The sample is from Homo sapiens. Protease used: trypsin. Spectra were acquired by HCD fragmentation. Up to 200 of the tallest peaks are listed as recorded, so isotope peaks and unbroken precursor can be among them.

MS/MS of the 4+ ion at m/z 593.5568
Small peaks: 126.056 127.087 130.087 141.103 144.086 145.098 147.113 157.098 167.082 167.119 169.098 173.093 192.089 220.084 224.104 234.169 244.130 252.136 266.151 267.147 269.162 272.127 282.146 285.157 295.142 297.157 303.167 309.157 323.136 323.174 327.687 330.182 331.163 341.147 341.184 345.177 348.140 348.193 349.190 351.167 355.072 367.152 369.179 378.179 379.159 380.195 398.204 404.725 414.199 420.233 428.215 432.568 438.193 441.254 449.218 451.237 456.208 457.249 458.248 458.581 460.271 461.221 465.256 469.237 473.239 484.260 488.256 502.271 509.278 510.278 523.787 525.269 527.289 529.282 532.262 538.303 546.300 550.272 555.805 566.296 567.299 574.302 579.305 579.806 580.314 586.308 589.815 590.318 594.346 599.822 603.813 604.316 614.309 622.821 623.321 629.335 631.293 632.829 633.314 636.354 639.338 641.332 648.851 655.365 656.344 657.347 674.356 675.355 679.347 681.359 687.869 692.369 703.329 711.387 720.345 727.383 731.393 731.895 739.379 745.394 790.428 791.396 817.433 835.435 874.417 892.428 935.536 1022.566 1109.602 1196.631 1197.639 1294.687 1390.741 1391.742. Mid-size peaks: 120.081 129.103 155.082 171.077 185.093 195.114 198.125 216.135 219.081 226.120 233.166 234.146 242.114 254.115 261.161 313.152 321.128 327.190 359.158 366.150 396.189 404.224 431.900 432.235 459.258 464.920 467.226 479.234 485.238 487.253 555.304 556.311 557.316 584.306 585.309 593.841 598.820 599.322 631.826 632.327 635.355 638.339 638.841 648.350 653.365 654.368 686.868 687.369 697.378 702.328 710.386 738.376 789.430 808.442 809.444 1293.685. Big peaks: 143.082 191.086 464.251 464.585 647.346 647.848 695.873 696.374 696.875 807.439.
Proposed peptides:
1. SMFLSTAATAPPSSSKPGPPPQSK | 0.99
Calculated monoisotopic mass: 2370.1889 Da; Mass error: +3.9 ppm; Share of listed intensity explained: 82%; Cleavages seen: 18 of 23; Taxon: Homo sapiens; Observed mass: 2370.198 Da
Interpreted peaks: 695.87 is y14²⁺, 696.37 is y14²⁺ 13C, 143.08 is internal AA, 807.44 is y8, 647.35 is y13²⁺, 464.25 is y14³⁺, 191.09 is a2, 464.59 is y14³⁺ 13C, 647.85 is y13²⁺ 13C, 696.88 is y14²⁺ 13C2, 219.08 is b2, 653.37 is y6, 808.44 is y8 13C, 584.31 is internal PPSSSK, 120.08 is F immonium, 129.10 is y1-H2O, 556.31 is y5, 366.15 is b3, 233.17 is internal FL-CO, 431.90 is y13³⁺, 464.92 is y14³⁺ 13C2, 598.82 is y12²⁺, 487.25 is internal PSSSK, 226.12 is internal PQ, 459.26 is y4, 648.35 is y13²⁺ 13C2, 686.87 is y14-H2O²⁺, 687.37 is y14-H2O²⁺ 13C, 710.39 is y7, 432.24 is y13³⁺ 13C, 585.31 is internal PPSSSK 13C, 216.14 is y2-H2O, 654.37 is y6 13C, 697.38 is y14²⁺ 13C3, 599.32 is y12²⁺ 13C, 155.08 is internal PG, 404.22 is y8²⁺, 638.34 is y13-H2O²⁺, 234.15 is y2, 809.44 is y8 13C2, 327.19 is y6²⁺, 555.30 is y11²⁺, 1293.69 is y13, 195.11 is internal PP, 789.43 is y8-H2O, 261.16 is internal FL, 198.13 is internal PQ-CO, 254.12 is internal PSS-H2O, 557.32 is y5 13C, 359.16 is internal PSSS, 313.15 is internal PQS, 635.36 is y6-H2O, 185.09 is internal PS, 638.84 is y13-H2O²⁺ 13C, 479.23 is b4, 282.15 is internal PPS, 574.30 is internal PGPPPQ, 687.87 is y14-H2O²⁺ 13C2, 1196.63 is y12, 1294.69 is y13 13C, 432.57 is y13³⁺ 13C2, 369.18 is internal PPSS, 538.30 is y5-H2O, 173.09 is y3-NH3²⁺, 461.22 is b4-H2O, 144.09 is internal AA 13C, 711.39 is y7 13C, 720.35 is b7-H2O, 1390.74 is y14, 790.43 is y8-H2O 13C, 731.39 is y15²⁺, 465.26 is y14³⁺ 13C3, 349.19 is internal PGPP, 141.10 is internal AP-CO, 456.21 is internal PPSSS, 488.26 is internal PSSSK 13C, 589.82 is y12-H2O²⁺, 367.15 is b3 13C, 252.14 is internal PGP, 451.24 is a4, 599.82 is y12²⁺ 13C2, 348.14 is b3-H2O, 1391.74 is y14 13C, 1109.60 is y11, 192.09 is a2 13C, 157.10 is internal PS-CO, 639.34 is y13-H2O²⁺ 13C2, 1022.57 is y10, 935.54 is y9, 341.18 is internal ATAP, 731.90 is y15²⁺ 13C, 404.73 is y8²⁺ 13C, 648.85 is y13²⁺ 13C3, 1197.64 is y12 13C, 331.16 is internal STAA, 323.17 is internal PPQ, 502.27 is y21⁴⁺, 127.09 is internal PG-CO, 546.30 is y11-H2O²⁺, 303.17 is internal SSK, 555.81 is y11²⁺ 13C, 244.13 is internal TAA, 348.19 is internal FLS, 272.13 is internal PSS, 817.43 is y17²⁺, 147.11 is y1, 169.10 is internal AP, 590.32 is y12-H2O²⁺ 13C, 285.16 is internal SSK-H2O, 220.08 is b2 13C, 330.18 is internal FLS-H2O, 130.09 is y1-NH3, 586.31 is internal PPSSSK 13C2, 892.43 is b9-H2O, 692.37 is y7-H2O, 234.17 is internal FL-CO 13C, 295.14 is internal PQS-H2O, 636.35 is y6-H2O 13C, 655.37 is y6 13C2, 167.08 is internal PS-H2O, 345.18 is y3-NH3, 167.12 is internal PP-CO, 266.15 is internal APP